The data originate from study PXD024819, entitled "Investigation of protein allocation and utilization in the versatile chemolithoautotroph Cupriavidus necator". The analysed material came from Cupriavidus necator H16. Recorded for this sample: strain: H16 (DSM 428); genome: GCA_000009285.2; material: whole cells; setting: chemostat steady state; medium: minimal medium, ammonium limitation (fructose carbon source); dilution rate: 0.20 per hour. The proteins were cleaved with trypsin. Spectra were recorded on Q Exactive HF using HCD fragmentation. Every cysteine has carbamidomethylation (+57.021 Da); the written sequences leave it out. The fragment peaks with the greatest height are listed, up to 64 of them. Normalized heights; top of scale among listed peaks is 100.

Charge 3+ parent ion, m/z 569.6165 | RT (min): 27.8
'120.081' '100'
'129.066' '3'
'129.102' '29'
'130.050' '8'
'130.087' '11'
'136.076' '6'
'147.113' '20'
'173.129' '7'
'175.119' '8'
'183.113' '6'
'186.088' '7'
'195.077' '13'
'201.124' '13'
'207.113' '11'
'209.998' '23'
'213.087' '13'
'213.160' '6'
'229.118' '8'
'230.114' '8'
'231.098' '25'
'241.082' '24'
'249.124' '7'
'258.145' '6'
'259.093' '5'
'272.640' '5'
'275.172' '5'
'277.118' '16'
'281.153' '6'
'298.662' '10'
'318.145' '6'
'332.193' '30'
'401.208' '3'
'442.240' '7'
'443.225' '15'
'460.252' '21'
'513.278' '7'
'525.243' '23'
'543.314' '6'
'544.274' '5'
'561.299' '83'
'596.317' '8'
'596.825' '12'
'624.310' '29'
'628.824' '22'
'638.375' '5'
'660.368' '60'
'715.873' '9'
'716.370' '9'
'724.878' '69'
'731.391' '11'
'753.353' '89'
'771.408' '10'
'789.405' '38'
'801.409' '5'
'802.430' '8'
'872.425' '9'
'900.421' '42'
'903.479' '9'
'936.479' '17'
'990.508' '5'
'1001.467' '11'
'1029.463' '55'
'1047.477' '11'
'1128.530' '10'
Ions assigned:
120.081  imm(F)
129.066  GA internal
129.102  y_1-H2O+
130.087  y_1-NH3+
147.113  y_1+
173.129  VT-CO internal
183.113  VT-H2O internal
186.088  QG internal
201.124  VT internal
229.118  VE internal
230.114  TQ internal
231.098  a_2+
241.082  b_2-H2O+
249.124  EF-CO internal
258.145  y_2-NH3+
259.093  b_2+
272.640  y_5-NH3++
275.172  y_2+
277.118  EF internal
281.153  y_5++
332.193  y_3+
442.240  y_4-H2O+
443.225  y_4-NH3+
460.252  y_4+
525.243  b_5-H2O+
544.274  y_5-NH3+
561.299  y_5+
660.368  y_6+
715.873  y_13-H2O++
716.370  y_13-NH3++
724.878  y_13++
753.353  b_7-H2O+
789.405  y_7+
900.421  b_8-H2O+
936.479  y_8+
1029.463  b_9-H2O+
1047.477  b_9+
1128.530  b_10-H2O+
Suggested sequence: EEGARVEFEVTQGQK [99%]
PTMs: none
Precursor mass error: +0.3 ppm
Backbone bonds with an ion: 9 of 14
From protein: Cold shock-like protein CspA (H16_B2025, Q0JZL7)
Protein positions: 43-57
Species: Cupriavidus necator
Precursor neutral mass: 1705.828 Da
Specificity: one end was not made by the enzyme